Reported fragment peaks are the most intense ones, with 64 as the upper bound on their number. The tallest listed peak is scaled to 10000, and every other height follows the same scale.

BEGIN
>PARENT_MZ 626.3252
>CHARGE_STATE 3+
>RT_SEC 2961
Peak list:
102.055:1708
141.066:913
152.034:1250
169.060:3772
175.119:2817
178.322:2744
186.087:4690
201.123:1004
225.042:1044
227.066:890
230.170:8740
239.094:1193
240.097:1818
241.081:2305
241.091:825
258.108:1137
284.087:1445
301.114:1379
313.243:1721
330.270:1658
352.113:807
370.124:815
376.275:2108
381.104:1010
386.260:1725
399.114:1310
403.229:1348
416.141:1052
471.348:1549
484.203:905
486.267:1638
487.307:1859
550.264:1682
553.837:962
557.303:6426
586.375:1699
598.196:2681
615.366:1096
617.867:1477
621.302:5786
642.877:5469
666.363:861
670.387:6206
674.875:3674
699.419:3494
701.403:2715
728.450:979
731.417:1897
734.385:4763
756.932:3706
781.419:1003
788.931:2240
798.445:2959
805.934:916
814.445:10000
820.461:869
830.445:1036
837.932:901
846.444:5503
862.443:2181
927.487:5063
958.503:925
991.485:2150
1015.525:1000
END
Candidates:
#1 GQDDLK(tmt)EQLAM(ox)VER (prob. 0.99)
Modified residues: a TMT 6/10/11-plex tag on K6 and oxidation on M11
Chemical formula: C75[13C]4H134N21[15N]O28S
Intensity explained: 74%
Bond coverage: 11 of 13
Protein: Myosin-4 (Myh4, Q5SX39)
Assigned peaks: 175.12 is y1+; 403.23 is y3+; 550.26 is y4+; 621.30 is y5+; 734.39 is y6+; 862.44 is y7+; 991.49 is y8+; 674.88 is y9++; 731.42 is y10++; 788.93 is y11++; 846.44 is y12++; 186.09 is b2+; 301.11 is b3+; 416.14 is b4+; 1015.53 is b7+; 486.27 is y4-CH4SO+; 557.30 is y5-CH4SO+; 670.39 is y6-CH4SO+; 798.45 is y7-CH4SO+; 927.49 is y8-CH4SO+; 642.88 is y9-CH4SO++; 666.36 is y9-NH3++; 699.42 is y10-CH4SO++; 756.93 is y11-CH4SO++; 814.45 is y12-CH4SO++; 837.93 is y12-NH3++; 169.06 is b2-NH3+; 284.09 is b3-NH3+; 399.11 is b4-NH3+; 586.38 is int DLK(tmt); 615.37 is int K(tmt)EQ; 701.40 is int DDLK(tmt); 728.45 is int LK(tmt)EQ; 102.06 is immonium E; 230.17 is intact tag

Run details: The sample derives from Mus musculus. Sample details: strain: C57BL/6J; material: quadriceps muscle; extract: TiO2 phosphopeptide enrichment (acetyl-lysine flow-through); sex: female; mixed groups: young, aged, aged + Corylin, pooled reference. For digestion, trypsin was used. Data acquired on Orbitrap Fusion Lumos.